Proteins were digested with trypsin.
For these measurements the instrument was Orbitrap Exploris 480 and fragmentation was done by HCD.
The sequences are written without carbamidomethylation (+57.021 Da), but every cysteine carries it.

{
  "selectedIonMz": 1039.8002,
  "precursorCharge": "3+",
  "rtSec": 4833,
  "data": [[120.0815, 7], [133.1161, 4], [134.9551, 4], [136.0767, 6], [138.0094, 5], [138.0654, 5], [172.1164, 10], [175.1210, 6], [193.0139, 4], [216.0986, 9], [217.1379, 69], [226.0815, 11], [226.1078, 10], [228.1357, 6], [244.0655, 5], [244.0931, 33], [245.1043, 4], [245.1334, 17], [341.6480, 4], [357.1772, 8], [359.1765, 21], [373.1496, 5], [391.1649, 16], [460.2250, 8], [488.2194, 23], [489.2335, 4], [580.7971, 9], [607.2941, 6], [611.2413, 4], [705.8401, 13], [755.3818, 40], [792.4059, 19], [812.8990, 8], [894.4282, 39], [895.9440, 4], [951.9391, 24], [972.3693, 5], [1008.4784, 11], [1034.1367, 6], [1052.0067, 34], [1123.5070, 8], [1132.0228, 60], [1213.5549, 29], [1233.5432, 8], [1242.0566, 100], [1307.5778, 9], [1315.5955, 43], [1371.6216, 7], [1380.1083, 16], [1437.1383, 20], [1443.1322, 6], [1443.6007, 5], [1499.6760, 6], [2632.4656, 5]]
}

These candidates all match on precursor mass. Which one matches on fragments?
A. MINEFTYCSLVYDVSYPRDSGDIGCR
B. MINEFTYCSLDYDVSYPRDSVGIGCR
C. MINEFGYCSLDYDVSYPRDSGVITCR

C = MINEFGYCSLDYDVSYPRDSGVITCR.

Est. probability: 99%
Fragment annotation:
| m/z | ion |
|---|---|
| 120.08 | imm F |
| 136.08 | imm Y |
| 175.12 | y(1) |
| 216.10 | int NE-CO |
| 217.14 | a(2) |
| 226.08 | int NE-H2O |
| 228.14 | int IN |
| 244.09 | int NE |
| 245.13 | b(2) |
| 357.18 | int INE |
| 359.18 | b(3) |
| 373.15 | int NEF-H2O |
| 391.16 | int NEF |
| 460.23 | a(4) |
| 488.22 | b(4) |
| 580.80 | y(10)^2+ |
| 705.84 | y(12)^2+ |
| 755.38 | y(13)^2+ |
| 792.41 | y(7) |
| 812.90 | y(14)^2+ |
| 894.43 | y(15)^2+ |
| 951.94 | y(16)^2+ |
| 1008.48 | y(17)^2+ |
| 1034.14 | precursor-NH3^3+ |
| 1052.01 | y(18)^2+ |
| 1123.51 | y(19)-NH3^2+ |
| 1132.02 | y(19)^2+ |
| 1213.55 | y(20)^2+ |
| 1233.54 | y(21)-NH3^2+ |
| 1242.06 | y(21)^2+ |
| 1315.60 | y(22)^2+ |
| 1371.62 | y(23)-NH3^2+ |
| 1380.11 | y(23)^2+ |
| 1437.14 | y(24)^2+ |